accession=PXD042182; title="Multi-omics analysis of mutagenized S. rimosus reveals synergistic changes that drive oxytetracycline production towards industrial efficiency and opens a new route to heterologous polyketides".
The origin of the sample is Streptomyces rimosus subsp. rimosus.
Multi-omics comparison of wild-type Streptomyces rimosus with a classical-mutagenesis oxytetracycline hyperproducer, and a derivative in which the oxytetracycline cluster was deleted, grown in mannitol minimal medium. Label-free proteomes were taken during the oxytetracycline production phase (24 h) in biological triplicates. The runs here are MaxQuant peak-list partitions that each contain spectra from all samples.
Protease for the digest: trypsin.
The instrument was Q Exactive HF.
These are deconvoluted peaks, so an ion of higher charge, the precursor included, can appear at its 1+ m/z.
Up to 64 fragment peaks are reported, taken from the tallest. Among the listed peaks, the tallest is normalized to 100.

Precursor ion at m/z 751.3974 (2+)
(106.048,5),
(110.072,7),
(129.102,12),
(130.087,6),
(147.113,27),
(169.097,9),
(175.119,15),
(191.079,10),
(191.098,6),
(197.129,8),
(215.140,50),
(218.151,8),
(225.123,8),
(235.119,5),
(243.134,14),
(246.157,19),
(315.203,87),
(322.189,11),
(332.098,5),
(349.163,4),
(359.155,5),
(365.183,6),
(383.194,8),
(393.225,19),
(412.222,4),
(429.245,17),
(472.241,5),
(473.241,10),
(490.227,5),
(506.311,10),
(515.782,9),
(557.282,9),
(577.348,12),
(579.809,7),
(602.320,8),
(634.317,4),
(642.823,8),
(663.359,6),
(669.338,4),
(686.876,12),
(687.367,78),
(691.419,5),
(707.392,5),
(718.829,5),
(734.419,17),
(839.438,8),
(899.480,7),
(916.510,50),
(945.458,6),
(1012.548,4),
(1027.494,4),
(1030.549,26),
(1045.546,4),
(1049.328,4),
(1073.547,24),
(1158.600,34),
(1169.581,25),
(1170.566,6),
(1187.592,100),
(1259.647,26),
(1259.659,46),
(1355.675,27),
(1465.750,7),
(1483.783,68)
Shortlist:
* ELTGANPRPHNPAK (99%)
Calculated monoisotopic mass: 1500.7797 Da | Precursor error: +0.3 ppm | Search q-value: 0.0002 | Protein: Enhanced intracellular survival protein (eis2, A0ABY3Z106) | Residues: 196-209 | Measured neutral mass: 1500.780 Da | Order not fixed by the main ion series: G4-A5, P7-R8, P9-H10
Peak identities:
(106.048,5) [?],
(110.072,7) [immonium H],
(129.102,12) [y1-H2O],
(130.087,6) [y1-NH3],
(147.113,27) [y1],
(169.097,9) [internal PA],
(175.119,15) [?],
(191.079,10) [?],
(191.098,6) [?],
(197.129,8) [?],
(215.140,50) [a2],
(218.151,8) [y2],
(225.123,8) [b2-H2O],
(235.119,5) [internal PH],
(243.134,14) [b2],
(246.157,19) [?],
(315.203,87) [y3],
(322.189,11) [?],
(332.098,5) [?],
(349.163,4) [internal PHN],
(359.155,5) [?],
(365.183,6) [?],
(383.194,8) [b4-H2O],
(393.225,19) [?],
(412.222,4) [y4-NH3],
(429.245,17) [y4],
(472.241,5) [b5],
(473.241,10) [?],
(490.227,5) [?],
(506.311,10) [?],
(515.782,9) [y9²⁺],
(557.282,9) [?],
(577.348,12) [?],
(579.809,7) [y11²⁺],
(602.320,8) [internal PRPHN],
(634.317,4) [b12-NH3²⁺],
(642.823,8) [b12²⁺],
(663.359,6) [y6],
(669.338,4) [b13-H2O²⁺],
(686.876,12) [y13²⁺],
(687.367,78) [?],
(691.419,5) [?],
(707.392,5) [?],
(718.829,5) [?],
(734.419,17) [?],
(839.438,8) [b8],
(899.480,7) [y8-NH3],
(916.510,50) [y8],
(945.458,6) [?],
(1012.548,4) [?],
(1027.494,4) [?],
(1030.549,26) [y9],
(1045.546,4) [?],
(1049.328,4) [?],
(1073.547,24) [b10],
(1158.600,34) [y11],
(1169.581,25) [b11-H2O],
(1170.566,6) [b11-NH3],
(1187.592,100) [b11],
(1259.647,26) [?],
(1259.659,46) [y12],
(1355.675,27) [b13],
(1465.750,7) [?],
(1483.783,68) [?]